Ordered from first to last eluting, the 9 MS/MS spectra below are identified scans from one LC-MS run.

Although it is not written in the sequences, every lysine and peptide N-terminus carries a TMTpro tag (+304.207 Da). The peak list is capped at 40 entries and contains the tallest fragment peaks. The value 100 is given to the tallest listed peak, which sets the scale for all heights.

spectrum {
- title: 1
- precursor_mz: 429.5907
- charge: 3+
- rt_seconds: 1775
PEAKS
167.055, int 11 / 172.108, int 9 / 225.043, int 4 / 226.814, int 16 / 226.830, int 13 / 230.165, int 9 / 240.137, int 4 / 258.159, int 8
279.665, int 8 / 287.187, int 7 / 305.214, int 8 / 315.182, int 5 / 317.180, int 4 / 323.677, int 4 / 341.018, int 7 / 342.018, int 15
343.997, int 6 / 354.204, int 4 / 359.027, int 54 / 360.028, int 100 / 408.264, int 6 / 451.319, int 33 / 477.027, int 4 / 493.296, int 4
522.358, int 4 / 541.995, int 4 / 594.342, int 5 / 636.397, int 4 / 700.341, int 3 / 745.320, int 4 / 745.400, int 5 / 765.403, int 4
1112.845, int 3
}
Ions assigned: intact tag 305.214, y_1 451.319, b_2 493.296, y_2 522.358, b_3 594.342, y_4 636.397, b_6 765.403
Best candidate: STTGGGAK (high)
Calculated mass: 1285.7487 Da | Precursor mass error: +1.2 ppm | Neutral mass: 1285.750 Da

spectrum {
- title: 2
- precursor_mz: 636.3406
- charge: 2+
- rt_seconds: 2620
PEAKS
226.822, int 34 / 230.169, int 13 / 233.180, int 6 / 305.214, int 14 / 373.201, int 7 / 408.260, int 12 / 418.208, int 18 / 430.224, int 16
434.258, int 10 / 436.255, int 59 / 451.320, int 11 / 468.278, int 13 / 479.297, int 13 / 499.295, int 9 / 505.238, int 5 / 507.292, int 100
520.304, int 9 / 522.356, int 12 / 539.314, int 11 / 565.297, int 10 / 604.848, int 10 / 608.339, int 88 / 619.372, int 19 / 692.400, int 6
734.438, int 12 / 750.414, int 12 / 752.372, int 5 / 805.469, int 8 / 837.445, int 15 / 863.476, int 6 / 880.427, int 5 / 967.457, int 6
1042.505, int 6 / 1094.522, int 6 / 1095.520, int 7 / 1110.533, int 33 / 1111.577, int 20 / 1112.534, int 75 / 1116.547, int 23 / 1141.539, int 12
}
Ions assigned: intact tag 305.214, y_3-17 418.208, y_4-17 505.238, b_2 520.304, b_3 619.372, b_4 750.414, y_6 752.372, b_5 837.445, y_7 880.427
Best candidate: SQVMSPYR (high)
Calculated mass: 1270.6664 Da | Precursor mass error: +0.2 ppm | Neutral mass: 1270.667 Da

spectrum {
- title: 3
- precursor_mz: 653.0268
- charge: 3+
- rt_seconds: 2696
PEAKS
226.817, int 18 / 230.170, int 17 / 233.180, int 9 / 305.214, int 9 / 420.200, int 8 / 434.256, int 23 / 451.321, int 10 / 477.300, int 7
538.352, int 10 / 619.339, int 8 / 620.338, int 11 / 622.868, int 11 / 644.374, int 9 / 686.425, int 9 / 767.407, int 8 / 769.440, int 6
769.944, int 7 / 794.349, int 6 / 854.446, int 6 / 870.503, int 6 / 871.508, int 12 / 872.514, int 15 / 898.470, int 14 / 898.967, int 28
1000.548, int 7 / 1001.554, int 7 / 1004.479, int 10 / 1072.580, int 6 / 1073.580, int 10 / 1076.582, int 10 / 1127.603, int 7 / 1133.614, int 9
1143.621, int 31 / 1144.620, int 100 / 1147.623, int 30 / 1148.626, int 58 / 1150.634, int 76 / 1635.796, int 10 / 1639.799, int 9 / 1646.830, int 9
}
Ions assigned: intact tag 305.214, y_3 420.200, b_1 434.256, b_3^2+ 477.300, b_9^2+ 769.440, b_9^2+ isotope 769.944, y_7 794.349, y_9 1004.479
Best candidate: EKSPISTGEMNR (high)
Calculated mass: 1956.0596 Da | Precursor mass error: -0.5 ppm | Neutral mass: 1956.059 Da

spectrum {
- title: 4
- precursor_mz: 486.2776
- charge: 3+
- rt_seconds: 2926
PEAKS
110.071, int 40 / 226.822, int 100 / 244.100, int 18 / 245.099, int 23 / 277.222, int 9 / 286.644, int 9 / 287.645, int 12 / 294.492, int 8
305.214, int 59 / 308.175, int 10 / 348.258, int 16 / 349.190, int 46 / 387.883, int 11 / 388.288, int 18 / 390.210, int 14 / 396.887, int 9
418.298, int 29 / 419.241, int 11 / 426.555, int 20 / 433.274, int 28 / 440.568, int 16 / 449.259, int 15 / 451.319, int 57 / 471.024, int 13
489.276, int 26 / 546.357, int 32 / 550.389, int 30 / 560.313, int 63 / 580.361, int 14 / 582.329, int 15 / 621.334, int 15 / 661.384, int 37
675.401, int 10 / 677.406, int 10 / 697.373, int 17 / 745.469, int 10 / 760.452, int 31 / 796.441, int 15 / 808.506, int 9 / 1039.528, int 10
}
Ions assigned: imm(H) 110.071, intact tag 305.214, y_6^2+ 349.190, y_3 390.210, b_1 418.298, b_5^2+ 449.259, y_4 489.276, y_5 560.313, b_3 661.384, y_6 697.373, b_4 760.452, y_7 796.441, y_9 1039.528
Best candidate: LENVHAVTNR (very high)
Calculated mass: 1455.8119 Da | Precursor mass error: -0.6 ppm | Neutral mass: 1455.811 Da

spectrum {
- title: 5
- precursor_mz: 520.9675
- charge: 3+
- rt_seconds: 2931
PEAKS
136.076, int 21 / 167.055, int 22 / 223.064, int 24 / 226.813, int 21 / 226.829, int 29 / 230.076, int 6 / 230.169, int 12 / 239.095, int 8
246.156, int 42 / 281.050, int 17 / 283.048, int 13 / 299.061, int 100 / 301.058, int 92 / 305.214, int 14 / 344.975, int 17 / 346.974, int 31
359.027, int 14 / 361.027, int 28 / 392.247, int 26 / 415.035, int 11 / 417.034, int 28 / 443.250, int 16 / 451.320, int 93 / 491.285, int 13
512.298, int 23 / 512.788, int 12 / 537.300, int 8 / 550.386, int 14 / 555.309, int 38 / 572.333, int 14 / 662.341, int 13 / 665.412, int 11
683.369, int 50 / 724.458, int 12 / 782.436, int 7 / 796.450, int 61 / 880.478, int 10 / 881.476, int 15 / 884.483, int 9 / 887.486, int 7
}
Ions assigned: imm(Y) 136.076, intact tag 305.214, b_1 392.247, y_1 451.320, b_2-18 537.300, y_2 550.386, b_2 555.309, y_3 665.412, b_3 683.369, b_4 782.436
Best candidate: SYQVNDVK (very high)
Calculated mass: 1559.8805 Da | Precursor mass error: +0.1 ppm | Neutral mass: 1559.881 Da

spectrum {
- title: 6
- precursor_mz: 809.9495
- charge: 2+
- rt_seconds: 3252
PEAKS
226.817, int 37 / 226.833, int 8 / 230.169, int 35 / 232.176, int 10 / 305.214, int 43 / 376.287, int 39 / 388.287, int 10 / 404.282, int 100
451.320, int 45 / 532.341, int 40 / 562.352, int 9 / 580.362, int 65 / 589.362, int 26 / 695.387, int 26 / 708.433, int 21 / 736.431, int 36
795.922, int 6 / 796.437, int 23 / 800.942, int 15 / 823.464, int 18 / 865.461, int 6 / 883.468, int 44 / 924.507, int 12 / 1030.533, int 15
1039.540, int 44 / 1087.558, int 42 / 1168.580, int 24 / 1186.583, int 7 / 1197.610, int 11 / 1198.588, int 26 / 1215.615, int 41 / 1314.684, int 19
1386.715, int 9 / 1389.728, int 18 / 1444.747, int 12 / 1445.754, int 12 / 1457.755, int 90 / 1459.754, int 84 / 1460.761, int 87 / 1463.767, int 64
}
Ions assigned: intact tag 305.214, a_1 376.287, b_1 404.282, y_1 451.320, b_2 532.341, y_2-18 562.352, y_2 580.362, b_3 589.362, y_3 695.387, a_4 708.433, b_4 736.431, y_4 796.437, p-18^2+ 800.942, b_5 823.464, y_5-18 865.461, y_5 883.468, b_6 924.507, y_6 1030.533, b_7 1039.540, y_7 1087.558, b_8 1168.580, y_8-18 1197.610, y_8-17 1198.588, y_8 1215.615
Best candidate: VQGFSTDEK (very high)
Calculated mass: 1617.8859 Da | Precursor mass error: -0.9 ppm | Neutral mass: 1617.884 Da

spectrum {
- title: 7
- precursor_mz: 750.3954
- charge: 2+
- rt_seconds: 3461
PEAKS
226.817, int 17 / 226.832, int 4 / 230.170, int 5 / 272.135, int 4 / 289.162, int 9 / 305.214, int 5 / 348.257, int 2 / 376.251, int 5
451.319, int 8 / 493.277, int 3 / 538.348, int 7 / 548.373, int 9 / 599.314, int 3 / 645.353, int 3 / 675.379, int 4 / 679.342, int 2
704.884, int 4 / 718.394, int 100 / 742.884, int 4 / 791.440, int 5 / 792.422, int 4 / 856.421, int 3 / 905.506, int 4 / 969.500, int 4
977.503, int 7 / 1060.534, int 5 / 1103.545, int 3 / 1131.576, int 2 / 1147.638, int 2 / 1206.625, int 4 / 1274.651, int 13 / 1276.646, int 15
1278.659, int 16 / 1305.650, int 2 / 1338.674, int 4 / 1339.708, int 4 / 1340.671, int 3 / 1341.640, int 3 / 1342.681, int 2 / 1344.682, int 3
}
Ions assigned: y_2-17 272.135, y_2 289.162, intact tag 305.214, a_1 348.257, b_1 376.251, b_4-64 645.353, p-64^2+ 718.394, y_6 791.440, b_5-64 792.422, b_5 856.421, b_6-64 905.506, b_6 969.500, y_8 977.503, y_9-64 1060.534, b_8-64 1147.638
Best candidate: AM(ox)GEFIIENR (high)
Calculated mass: 1498.7775 Da | Precursor mass error: -0.8 ppm | Neutral mass: 1498.776 Da

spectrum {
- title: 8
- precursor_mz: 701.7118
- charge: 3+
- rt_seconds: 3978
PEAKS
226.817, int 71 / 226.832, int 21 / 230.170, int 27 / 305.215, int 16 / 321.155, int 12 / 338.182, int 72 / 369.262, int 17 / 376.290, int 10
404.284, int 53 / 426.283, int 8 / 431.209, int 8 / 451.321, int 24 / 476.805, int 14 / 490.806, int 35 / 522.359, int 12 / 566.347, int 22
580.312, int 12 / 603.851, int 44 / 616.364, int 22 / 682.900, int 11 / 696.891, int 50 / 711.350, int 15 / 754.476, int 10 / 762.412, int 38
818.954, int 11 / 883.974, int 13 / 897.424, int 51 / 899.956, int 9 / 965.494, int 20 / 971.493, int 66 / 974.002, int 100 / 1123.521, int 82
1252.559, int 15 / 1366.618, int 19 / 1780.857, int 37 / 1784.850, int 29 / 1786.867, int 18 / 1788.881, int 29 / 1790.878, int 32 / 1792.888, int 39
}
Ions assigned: intact tag 305.215, y_2-17 321.155, y_2 338.182, b_1^2+ 369.262, b_2^2+ 426.283, internal-WML 431.209, b_3^2+ 490.806, y_4 580.312, b_5^2+ 603.851, b_6^2+ 696.891, y_5 711.350, b_7^2+ 762.412, b_8^2+ 818.954, y_6 897.424, y_8 1123.521, y_9 1252.559, y_10 1366.618
Best candidate: KNEPEWMLEYR (very high)
Calculated mass: 2102.1116 Da | Precursor mass error: +0.9 ppm | Neutral mass: 2102.114 Da

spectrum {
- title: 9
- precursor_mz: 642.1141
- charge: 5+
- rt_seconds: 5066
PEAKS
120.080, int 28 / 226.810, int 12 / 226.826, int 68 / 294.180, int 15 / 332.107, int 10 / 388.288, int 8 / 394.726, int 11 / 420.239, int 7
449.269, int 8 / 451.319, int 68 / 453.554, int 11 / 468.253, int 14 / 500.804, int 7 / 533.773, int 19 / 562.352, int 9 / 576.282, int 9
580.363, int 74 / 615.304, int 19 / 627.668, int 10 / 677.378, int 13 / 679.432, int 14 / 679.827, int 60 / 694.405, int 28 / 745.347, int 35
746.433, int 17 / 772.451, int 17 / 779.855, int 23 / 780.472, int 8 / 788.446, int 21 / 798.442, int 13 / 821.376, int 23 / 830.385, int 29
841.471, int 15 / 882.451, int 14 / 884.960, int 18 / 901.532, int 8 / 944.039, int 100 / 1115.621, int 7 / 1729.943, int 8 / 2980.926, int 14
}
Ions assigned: imm(F) 120.080, internal-DDT 332.107, b_1 420.239, y_1 451.319, b_9^3+ 453.554, b_6^2+ 468.253, b_7^2+ 533.773, y_2-18 562.352, y_2 580.363, b_8^2+ 615.304, y_3-17 677.378, b_9^2+ 679.827, y_3 694.405, b_10^2+ 745.347, b_11-18^2+ 779.855, b_5 798.442, b_12-18^2+ 830.385, y_4 841.471
Best candidate: DAGIHHMYEMSTLIDDTMFNEK (very high)
Calculated mass: 3205.5379 Da | Precursor mass error: -1.2 ppm | Neutral mass: 3205.534 Da

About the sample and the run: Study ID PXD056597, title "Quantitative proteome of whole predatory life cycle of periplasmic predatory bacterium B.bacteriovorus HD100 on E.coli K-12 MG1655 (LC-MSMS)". The specimen is from Bdellovibrio bacteriovorus HD100. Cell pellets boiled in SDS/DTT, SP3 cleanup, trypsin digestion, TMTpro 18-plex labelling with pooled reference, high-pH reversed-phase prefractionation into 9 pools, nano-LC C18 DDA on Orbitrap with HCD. Conditions of this sample: strain: HD100 and K-12 MG1655; material: cell pellet; genotype: wild type; medium: Ca/HEPES buffer. The protease here was trypsin. Run on Orbitrap Fusion Lumos.